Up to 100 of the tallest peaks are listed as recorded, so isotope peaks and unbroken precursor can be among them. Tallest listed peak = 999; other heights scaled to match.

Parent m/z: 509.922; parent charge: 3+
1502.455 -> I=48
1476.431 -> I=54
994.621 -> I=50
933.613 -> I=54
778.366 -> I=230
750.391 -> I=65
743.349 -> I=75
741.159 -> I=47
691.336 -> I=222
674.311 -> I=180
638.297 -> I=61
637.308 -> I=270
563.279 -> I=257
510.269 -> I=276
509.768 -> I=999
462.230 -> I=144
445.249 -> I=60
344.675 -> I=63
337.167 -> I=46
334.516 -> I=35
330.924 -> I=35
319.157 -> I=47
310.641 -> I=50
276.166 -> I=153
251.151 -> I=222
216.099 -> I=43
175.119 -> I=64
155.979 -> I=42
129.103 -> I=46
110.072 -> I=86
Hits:
#1 LHSQGNLSQTNNSK (prob. 90%)
Matched intensity: 47%
Cleavages seen: 6 of 13
Protein: Flagellar basal-body rod protein FlgG (flgG, P0ABX7)
Residues the ladder does not order: L1-H2, S3-N6, N11-K14
Assigned peaks:
mz,ion
110.072,Imm-H
129.103,y1-H2O
216.099,int SQ
251.151,b2
310.641,b6-NH3^2
319.157,b6^2
337.167,y6-H2O^2
462.230,y4
563.279,y5
637.308,b6
674.311,y6-NH3
691.336,y6
750.391,b7
778.366,y7

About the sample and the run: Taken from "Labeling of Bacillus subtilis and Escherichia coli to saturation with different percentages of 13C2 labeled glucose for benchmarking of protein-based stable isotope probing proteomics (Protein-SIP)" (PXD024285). The study's record names Escherichia coli and Bacillus subtilis subsp. subtilis 6051-HGW. Proteolytic enzyme: trypsin. The peptide ions were fragmented by HCD; the mass spectrometer was Q Exactive Plus.